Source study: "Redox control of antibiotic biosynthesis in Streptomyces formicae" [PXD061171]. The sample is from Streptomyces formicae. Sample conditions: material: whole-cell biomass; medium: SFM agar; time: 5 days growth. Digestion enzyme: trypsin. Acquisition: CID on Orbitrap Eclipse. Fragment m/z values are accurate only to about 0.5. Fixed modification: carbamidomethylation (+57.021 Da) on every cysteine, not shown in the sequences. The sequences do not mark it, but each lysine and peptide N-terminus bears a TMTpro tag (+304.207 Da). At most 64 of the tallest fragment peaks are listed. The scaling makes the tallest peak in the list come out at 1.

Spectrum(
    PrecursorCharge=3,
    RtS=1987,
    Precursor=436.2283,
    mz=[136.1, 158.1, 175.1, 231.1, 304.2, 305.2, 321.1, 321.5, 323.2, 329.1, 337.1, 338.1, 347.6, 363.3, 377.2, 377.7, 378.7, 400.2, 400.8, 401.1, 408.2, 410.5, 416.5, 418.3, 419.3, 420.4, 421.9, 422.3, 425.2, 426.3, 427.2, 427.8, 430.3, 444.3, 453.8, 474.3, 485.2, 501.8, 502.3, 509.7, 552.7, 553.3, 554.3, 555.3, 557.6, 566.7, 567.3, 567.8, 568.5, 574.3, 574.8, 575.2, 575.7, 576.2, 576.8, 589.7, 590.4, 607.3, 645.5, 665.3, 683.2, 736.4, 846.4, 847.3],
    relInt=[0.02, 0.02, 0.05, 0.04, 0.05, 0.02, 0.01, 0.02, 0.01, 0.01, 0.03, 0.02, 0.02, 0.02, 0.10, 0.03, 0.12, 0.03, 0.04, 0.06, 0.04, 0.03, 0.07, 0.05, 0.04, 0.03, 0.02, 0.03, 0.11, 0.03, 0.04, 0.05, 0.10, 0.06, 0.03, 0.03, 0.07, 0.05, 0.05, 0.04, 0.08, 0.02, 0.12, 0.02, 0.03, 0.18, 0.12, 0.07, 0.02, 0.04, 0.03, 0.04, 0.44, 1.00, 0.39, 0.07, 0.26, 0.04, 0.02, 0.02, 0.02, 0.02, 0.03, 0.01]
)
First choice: RYEESYR 99%
Modifications: only the fixed ones
Share of listed intensity explained: 19%
Bond coverage: 6 of 6
Protein match: FAD-binding protein (KY5_6674, A0A291QJE3)
Location: 338-344
Taxon: Streptomyces formicae
Measured neutral mass: 1305.663 Da
Order taken from the database: none
Fragment ions: immonium Y 136.1, y1 175.1, b3++ 377.2, y3 425.2, y3 M+1 426.3, precursor-H2O+++ 430.3, b5++ 485.2, y4 554.3, y4 M+1 555.3, b6++ 566.7, b2-NH3 607.3, y5 683.2, y6 846.4, y6 M+1 847.3